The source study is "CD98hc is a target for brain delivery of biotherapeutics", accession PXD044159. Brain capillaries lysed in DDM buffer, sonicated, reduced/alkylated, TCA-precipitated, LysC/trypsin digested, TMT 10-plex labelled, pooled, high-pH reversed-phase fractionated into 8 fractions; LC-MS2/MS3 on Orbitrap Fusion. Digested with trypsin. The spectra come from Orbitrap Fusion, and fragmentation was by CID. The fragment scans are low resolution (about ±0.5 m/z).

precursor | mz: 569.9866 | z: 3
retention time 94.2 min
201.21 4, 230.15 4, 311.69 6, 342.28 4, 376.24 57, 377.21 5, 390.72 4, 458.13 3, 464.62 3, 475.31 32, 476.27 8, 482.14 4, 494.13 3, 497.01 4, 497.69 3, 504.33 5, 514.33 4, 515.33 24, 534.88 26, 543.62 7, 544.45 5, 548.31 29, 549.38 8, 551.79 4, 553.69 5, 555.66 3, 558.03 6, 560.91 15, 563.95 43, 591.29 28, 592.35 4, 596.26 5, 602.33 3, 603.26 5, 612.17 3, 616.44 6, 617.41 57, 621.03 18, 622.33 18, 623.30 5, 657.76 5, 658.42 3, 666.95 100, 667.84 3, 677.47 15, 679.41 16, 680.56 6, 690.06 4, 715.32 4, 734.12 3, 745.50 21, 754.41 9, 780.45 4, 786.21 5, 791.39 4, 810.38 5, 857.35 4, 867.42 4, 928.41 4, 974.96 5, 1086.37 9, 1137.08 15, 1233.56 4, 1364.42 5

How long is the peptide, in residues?
A total of 16 residues.

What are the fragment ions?
376.24 → y1 +K[+229.1629]
475.31 → y2 +V
622.33 → y3 +F
311.69 → y3(2+)
679.41 → y4 +G
780.45 → y5 +T
390.72 → y5(2+)
690.06 → y13(2+)
754.41 → y14(2+) +E
201.21 → b2 +TV
458.13 → b5 +EGA
602.33 → b7 +GS
715.32 → b8 +I
857.35 → b10 +AA
928.41 → b11 +A
464.62 → b11(2+)
1086.37 → b13 +TG
1233.56 → b14 +F
617.41 → b14(2+)
666.95 → b15(2+) +V
745.50 → y14-H2O(2+)
534.88 → b13-H2O(2+)
515.33 → b12(2+) or b6
563.95 → p-H2O(3+)
377.21 → y1 M+1
476.27 → y2 M+1
623.30 → y3 M+1
680.56 → y4 M+1

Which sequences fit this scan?
TVEGAGSIAAATGFVK[+229.1629] (0.99)

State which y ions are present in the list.
y1, y2, y3, y4, y5, y13 and y14.

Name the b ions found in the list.
b2, b5, b7, b8, b10, b11, b13, b14 and b15.

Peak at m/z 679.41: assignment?
Ion: y4. m/z: 679.41. Corresponds to the last 4 residues (GFVK), charge 1+.